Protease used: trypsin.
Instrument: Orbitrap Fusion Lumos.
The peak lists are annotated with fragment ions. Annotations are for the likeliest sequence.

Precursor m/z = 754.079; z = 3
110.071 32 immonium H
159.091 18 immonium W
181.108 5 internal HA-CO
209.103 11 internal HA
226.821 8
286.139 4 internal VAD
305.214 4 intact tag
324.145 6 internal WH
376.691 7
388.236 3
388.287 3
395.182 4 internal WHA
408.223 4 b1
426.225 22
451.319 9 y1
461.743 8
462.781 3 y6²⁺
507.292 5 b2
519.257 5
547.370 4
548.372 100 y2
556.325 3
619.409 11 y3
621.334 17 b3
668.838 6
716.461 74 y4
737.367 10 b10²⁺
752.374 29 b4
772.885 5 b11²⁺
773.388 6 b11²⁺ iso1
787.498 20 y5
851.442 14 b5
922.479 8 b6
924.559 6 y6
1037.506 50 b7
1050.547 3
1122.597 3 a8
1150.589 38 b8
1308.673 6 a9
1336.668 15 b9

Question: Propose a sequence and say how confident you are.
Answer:
1. [TMTpro]-CVNMVADLWHAPAPK[TMTpro]: 99%

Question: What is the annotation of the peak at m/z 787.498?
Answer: Peak at m/z 787.498, assigned y5: the last 5 residues (APAPK), charge 1+.

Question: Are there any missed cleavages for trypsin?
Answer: Zero missed sites.

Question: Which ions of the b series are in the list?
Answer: b1, b2, b3, b4, b5, b6, b7, b8, b9, b10 and b11.

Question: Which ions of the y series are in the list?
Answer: y1, y2, y3, y4, y5 and y6.